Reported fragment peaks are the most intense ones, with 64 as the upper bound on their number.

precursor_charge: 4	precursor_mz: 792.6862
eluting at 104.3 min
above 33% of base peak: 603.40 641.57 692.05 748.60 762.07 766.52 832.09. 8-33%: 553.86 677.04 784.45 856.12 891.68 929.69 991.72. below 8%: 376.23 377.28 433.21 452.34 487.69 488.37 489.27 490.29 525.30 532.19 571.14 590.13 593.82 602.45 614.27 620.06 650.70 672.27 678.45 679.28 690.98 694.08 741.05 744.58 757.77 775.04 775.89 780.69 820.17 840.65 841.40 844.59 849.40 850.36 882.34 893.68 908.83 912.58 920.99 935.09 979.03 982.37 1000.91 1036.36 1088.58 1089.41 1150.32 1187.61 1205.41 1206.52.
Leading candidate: (tmt)-YVWAATAGGVFQSITPVEIDM(cam)IVGK(tmt)
Probability correct: 35%
Neutral mass: 3166.716 Da
Assigned peaks:
376.23	y1
433.21	y2
553.86	b9^2+
603.40	b10^2+
677.04	b11^2+
694.08	y10^2+
741.05	b12^2+
744.58	y11^2+
784.45	b13^2+
832.09	b14-H2O^2+
844.59	y13^2+
891.68	b15^2+
908.83	y14^2+
982.37	y15^2+

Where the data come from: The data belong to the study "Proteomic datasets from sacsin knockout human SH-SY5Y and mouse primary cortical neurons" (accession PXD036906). Species: Mus musculus. Digestion: trypsin. Precursors were fragmented using CID. Fragment m/z values are accurate only to about 0.5.